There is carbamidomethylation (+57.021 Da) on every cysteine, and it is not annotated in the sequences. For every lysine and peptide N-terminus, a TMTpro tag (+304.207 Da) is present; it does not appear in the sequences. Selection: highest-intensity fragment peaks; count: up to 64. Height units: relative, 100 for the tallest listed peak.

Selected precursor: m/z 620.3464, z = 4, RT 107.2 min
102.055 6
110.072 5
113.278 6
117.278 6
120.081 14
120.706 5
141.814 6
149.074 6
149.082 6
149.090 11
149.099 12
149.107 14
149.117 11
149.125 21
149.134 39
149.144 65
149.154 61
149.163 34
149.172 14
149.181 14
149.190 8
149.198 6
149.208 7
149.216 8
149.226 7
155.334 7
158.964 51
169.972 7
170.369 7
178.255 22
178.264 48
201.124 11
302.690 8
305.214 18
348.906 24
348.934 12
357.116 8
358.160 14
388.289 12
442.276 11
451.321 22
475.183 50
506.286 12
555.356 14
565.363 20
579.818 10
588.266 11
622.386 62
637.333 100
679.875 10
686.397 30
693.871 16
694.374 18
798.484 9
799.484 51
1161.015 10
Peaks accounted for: [(451.321, "y(1) +K"), (565.363, "y(2) +N"), (622.386, "y(3) +G"), (442.276, "b(1) +H"), (555.356, "b(2) +L"), (686.397, "b(3) +M"), (799.484, "b(4) +L"), (506.286, "b(6)(2+) +PD"), (579.818, "b(7)(2+) +F"), (637.333, "b(8)(2+) +D"), (693.871, "b(9)(2+) +L"), (358.160, "int(LED)"), (475.183, "int(PDFD)"), (588.266, "int(PDFDL)"), (102.055, "imm E"), (110.072, "imm H"), (120.081, "imm F"), (305.214, "intact tag"), (694.374, "b(9)(2+) 13C")]
Sequence: HLMLPDFDLLEDIGNK - very strong, 99%
Mods: only the fixed ones | Molecular formula: C100[13C]14H182N22[15N]4O32S | Error: +3.2 ppm | Bonds covered: 11 of 15 | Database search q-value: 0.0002 | Protein match: X-ray repair cross-complementing protein 5 (Xrcc5, P27641) | Residues: 82-97 | Protein's organism: Mus musculus | Neutral mass: 2477.356 Da | Residues whose order the peaks leave open: P5-D6, L10-I13

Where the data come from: Source species: Mus musculus. Conditions of this sample: material: heart. Protease: trypsin. Note that the data were acquired on Orbitrap Fusion Lumos with HCD fragmentation.